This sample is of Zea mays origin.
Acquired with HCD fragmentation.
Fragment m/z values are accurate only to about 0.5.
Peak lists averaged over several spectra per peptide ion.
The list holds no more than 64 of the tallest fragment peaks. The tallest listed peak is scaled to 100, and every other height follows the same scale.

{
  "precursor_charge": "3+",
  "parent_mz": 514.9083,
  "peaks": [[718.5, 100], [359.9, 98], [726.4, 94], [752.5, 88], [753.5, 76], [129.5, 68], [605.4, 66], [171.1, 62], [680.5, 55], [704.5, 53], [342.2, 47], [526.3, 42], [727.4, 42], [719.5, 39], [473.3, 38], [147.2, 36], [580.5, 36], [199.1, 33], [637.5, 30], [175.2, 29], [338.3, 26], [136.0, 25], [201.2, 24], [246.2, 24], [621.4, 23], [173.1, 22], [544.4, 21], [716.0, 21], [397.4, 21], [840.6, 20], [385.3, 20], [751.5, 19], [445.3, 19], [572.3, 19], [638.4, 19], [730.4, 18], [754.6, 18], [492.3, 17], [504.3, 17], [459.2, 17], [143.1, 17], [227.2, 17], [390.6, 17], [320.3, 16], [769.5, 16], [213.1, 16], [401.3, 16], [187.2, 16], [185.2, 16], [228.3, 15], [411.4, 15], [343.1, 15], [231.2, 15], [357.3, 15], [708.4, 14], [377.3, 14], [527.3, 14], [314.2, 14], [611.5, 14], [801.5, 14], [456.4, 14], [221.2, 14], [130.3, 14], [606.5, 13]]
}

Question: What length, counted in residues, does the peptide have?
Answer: Residue count: 14.

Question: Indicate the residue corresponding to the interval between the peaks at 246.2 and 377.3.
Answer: gap=131.1; residue=methionine (M); residue mass=131.0

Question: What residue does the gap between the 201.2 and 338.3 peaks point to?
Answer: Gap 137.1: histidine (H), residue mass 137.1.

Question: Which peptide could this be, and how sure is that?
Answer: SLHGTDDVPEDMVK
Chance of being right: 0.99

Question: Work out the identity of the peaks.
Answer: y6 718.5, y6(2+) 359.9, b7 726.4, b10(2+) 526.3, b7+i 727.4, y6+i 719.5, y1 147.2, b3 338.3, b2 201.2, y2 246.2, y5 621.4, y4 492.3, b3-18 320.3, b7-18 708.4, y3 377.3, b6 611.5

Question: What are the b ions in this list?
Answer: b2, b3, b6, b7 and b10.

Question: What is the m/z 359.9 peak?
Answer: The ion y6(2+) accounts for m/z 359.9: the last 6 residues (PEDMVK), charge 2+.

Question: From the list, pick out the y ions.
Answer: y1, y2, y3, y4, y5 and y6.